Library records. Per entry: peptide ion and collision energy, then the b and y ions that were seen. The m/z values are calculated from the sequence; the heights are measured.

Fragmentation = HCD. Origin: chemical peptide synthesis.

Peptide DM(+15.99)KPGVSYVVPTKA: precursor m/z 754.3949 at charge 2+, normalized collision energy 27
218.150 / 19 "y2", 263.070 / 37 "b2", 319.198 / 7 "y3", 391.165 / 14 "b3", 416.250 / 100 "y4", 488.217 / 1 "b4", 497.239 / 2 "b9^2+", 515.319 / 14 "y5",
559.316 / 4 "y11^2+", 614.387 / 4 "y6", 623.364 / 25 "y12^2+", 644.307 / 6 "b6", 696.881 / 38 "y13^2+", 777.451 / 3 "y7", 864.483 / 9 "y8", 894.403 / 3 "b8",
993.471 / 8 "b9", 1020.572 / 4 "y10", 1092.539 / 33 "b10", 1117.625 / 68 "y11", 1245.720 / 4 "y12", 1290.640 / 3 "b12"

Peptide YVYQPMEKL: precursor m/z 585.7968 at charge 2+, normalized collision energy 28
260.197 / 8 "y2", 263.139 / 45 "b2", 389.239 / 5 "y3", 426.202 / 7 "b3", 454.731 / 5 "y7^2+", 520.280 / 3 "y4", 554.261 / 4 "b4", 617.333 / 100 "y5",
745.391 / 7 "y6", 782.354 / 1 "b6", 908.455 / 98 "y7", 911.397 / 2 "b7", 1007.523 / 13 "y8"

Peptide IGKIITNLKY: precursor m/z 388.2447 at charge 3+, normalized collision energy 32
171.113 / 6 "b2", 182.081 / 30 "y1", 269.155 / 3 "y4^2+", 299.208 / 98 "b3", 310.176 / 100 "y2", 412.292 / 58 "b4", 423.260 / 25 "y3", 496.811 / 4 "y8^2+",
525.376 / 7 "b5", 537.303 / 22 "y4", 638.351 / 44 "y5", 740.466 / 12 "b7", 751.435 / 40 "y6", 864.519 / 28 "y7"

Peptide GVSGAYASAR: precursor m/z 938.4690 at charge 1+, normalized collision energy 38
157.097 / 15 "b2", 175.119 / 100 "y1", 244.129 / 13 "b3", 246.156 / 21 "y2", 301.151 / 15 "b4", 333.188 / 15 "y3", 372.188 / 46 "b5", 404.225 / 16 "y4",
535.251 / 13 "b6", 567.289 / 10 "y5", 606.288 / 6 "b7", 638.326 / 4 "y6", 693.320 / 3 "b8", 695.347 / 9 "y7", 764.357 / 3 "b9", 782.379 / 4 "y8"

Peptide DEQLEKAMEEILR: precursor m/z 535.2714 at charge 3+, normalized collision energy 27
175.119 / 14 "y1", 245.077 / 47 "b2", 288.203 / 14 "y2", 372.182 / 4 "b6^2+", 373.135 / 25 "b3", 395.710 / 4 "y6^2+", 401.287 / 16 "y3", 407.701 / 4 "b7^2+",
486.219 / 5 "b4", 495.276 / 28 "y8^2+", 530.330 / 33 "y4", 559.797 / 35 "y9^2+", 615.262 / 9 "b5", 616.339 / 81 "y10^2+", 659.372 / 37 "y5", 680.369 / 100 "y11^2+",
790.413 / 13 "y6", 814.394 / 18 "b7", 861.450 / 14 "y7", 945.435 / 7 "b8"

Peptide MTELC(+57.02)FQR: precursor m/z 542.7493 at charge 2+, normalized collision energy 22
175.119 / 100 "y1", 233.095 / 34 "b2", 303.178 / 5 "y2", 362.138 / 19 "b3", 450.246 / 14 "y3", 475.222 / 8 "b4", 477.229 / 15 "y7^2+", 610.277 / 47 "y4",
723.361 / 36 "y5", 852.403 / 77 "y6", 953.451 / 32 "y7"

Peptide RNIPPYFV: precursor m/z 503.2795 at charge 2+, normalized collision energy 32
118.086 / 10 "y1", 241.148 / 24 "b4^2+", 265.155 / 29 "y2", 271.151 / 3 "b2", 289.674 / 8 "b5^2+", 384.235 / 44 "b3", 481.288 / 4 "b4", 525.271 / 2 "y4",
578.341 / 2 "b5", 622.324 / 9 "y5", 741.404 / 100 "b6", 888.473 / 13 "b7"

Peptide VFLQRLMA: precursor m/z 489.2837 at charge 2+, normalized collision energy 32
221.095 / 4 "y2", 247.144 / 21 "b2", 366.215 / 3 "y6^2+", 490.281 / 8 "y4", 618.339 / 35 "y5", 644.388 / 7 "b5", 731.423 / 100 "y6", 757.472 / 6 "b6",
878.492 / 39 "y7"